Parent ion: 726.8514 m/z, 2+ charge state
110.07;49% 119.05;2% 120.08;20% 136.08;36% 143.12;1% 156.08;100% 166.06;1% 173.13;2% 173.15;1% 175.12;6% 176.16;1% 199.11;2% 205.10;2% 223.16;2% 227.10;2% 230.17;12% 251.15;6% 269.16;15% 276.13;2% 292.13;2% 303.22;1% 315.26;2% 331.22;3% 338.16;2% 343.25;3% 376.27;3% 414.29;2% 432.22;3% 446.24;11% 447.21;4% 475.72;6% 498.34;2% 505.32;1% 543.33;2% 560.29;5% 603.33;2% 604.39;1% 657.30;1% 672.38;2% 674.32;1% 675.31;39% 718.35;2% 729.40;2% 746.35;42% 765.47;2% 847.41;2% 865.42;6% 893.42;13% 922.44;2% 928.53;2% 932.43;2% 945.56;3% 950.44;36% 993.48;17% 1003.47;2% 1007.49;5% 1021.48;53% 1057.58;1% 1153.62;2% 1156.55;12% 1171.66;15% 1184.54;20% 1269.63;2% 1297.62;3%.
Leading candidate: [+229.1629]-TDNDAFGAYLH
Match confidence: 99%
Mods: a TMT 6/10/11-plex tag on the N-terminus; Bond coverage: 10 of 10; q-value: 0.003; From protein: Elongation factor Ts (tsf, P64054); Residues: 148-158; Organism: Staphylococcus aureus; Specificity: one end was not made by the enzyme; Stretches of unproven order: none
Matched peaks:
110.07;49% [imm. H] 119.05;2% [unknown] 120.08;20% [imm. F] 136.08;36% [imm. Y] 143.12;1% [unknown] 156.08;100% [y1] 166.06;1% [unknown] 173.13;2% [unknown] 173.15;1% [unknown] 175.12;6% [unknown] 176.16;1% [unknown] 199.11;2% [unknown] 205.10;2% [internal FG] 223.16;2% [unknown] 227.10;2% [unknown] 230.17;12% [intact tag] 251.15;6% [y2-H2O] 269.16;15% [y2] 276.13;2% [internal AFG] 292.13;2% [internal GAY] 303.22;1% [a1] 315.26;2% [unknown] 331.22;3% [b1] 338.16;2% [unknown] 343.25;3% [unknown] 376.27;3% [unknown] 414.29;2% [unknown] 432.22;3% [y3] 446.24;11% [b2] 447.21;4% [y8++] 475.72;6% [unknown] 498.34;2% [unknown] 505.32;1% [unknown] 543.33;2% [unknown] 560.29;5% [b3] 603.33;2% [unknown] 604.39;1% [unknown] 657.30;1% [b4-H2O] 672.38;2% [unknown] 674.32;1% [unknown] 675.31;39% [b4] 718.35;2% [a5] 729.40;2% [unknown] 746.35;42% [b5] 765.47;2% [unknown] 847.41;2% [unknown] 865.42;6% [a6] 893.42;13% [b6] 922.44;2% [a7] 928.53;2% [unknown] 932.43;2% [b7-H2O] 945.56;3% [unknown] 950.44;36% [b7] 993.48;17% [a8] 1003.47;2% [b8-H2O] 1007.49;5% [unknown] 1021.48;53% [b8] 1057.58;1% [unknown] 1153.62;2% [unknown] 1156.55;12% [a9] 1171.66;15% [unknown] 1184.54;20% [b9] 1269.63;2% [a10] 1297.62;3% [b10].

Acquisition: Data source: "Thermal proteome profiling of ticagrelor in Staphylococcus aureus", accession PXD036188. Derived from Staphylococcus aureus. Digestion enzyme: trypsin. The experiment used Q Exactive as its mass spectrometer.